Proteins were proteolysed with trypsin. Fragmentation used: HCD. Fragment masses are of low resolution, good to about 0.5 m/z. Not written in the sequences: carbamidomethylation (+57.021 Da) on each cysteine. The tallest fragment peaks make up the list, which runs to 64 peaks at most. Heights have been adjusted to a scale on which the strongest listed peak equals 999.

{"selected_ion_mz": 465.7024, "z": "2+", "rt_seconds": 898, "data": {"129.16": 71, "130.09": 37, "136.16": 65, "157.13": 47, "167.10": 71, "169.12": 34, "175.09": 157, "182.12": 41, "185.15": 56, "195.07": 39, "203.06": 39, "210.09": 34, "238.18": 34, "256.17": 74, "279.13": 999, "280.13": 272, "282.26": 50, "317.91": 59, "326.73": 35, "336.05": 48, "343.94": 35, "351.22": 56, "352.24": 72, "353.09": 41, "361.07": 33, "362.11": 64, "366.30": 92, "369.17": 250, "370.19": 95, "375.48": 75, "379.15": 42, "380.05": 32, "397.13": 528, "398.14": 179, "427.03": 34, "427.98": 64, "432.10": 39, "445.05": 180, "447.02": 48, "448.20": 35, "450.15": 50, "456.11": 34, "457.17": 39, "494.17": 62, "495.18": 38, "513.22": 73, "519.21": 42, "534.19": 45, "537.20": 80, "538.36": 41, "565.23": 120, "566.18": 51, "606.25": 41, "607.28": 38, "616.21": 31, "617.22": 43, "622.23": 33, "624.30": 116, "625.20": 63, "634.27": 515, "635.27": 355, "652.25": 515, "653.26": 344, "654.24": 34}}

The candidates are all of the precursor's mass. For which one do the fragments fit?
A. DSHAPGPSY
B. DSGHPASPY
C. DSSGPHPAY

Candidate B: DSGHPASPY.

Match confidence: 99%
What each peak is: 182.12 (y1); 279.13 (y2); 366.30 (y3); 534.19 (y5); 203.06 (b2); 397.13 (b4); 494.17 (b5); 565.23 (b6); 652.25 (b7); 379.15 (b4-18); 634.27 (b7-18); 175.09 (a2); 369.17 (a4); 624.30 (a7); 136.16 (Imm-Y); 398.14 (b4 iso1); 566.18 (b6 iso1)